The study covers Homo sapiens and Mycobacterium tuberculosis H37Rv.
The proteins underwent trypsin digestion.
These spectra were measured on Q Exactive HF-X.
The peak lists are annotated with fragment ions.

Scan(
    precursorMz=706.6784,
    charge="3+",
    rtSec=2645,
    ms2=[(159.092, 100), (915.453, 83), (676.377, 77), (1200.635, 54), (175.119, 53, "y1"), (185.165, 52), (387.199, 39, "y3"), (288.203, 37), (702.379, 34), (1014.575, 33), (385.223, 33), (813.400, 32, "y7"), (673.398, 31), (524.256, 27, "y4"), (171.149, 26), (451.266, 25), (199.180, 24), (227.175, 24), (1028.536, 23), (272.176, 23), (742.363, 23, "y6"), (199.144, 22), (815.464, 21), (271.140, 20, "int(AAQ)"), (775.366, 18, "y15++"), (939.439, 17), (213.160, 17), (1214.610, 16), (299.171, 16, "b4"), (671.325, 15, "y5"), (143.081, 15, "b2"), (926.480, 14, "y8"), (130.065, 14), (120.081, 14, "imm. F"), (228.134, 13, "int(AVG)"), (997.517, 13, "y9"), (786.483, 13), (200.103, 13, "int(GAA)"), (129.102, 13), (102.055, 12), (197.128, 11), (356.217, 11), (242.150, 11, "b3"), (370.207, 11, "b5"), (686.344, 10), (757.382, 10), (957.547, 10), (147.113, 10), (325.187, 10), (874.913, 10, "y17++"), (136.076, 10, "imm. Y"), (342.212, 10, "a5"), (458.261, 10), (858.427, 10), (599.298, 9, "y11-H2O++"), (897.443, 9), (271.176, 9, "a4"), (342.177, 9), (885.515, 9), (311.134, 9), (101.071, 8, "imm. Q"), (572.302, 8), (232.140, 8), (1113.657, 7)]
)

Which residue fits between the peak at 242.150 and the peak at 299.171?
Delta = 57.021; match: glycine (G) (residue mass 57.021).

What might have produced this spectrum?
1. AAVGAAQGGYGAM[+15.9949]ALAAFHPDR (99%)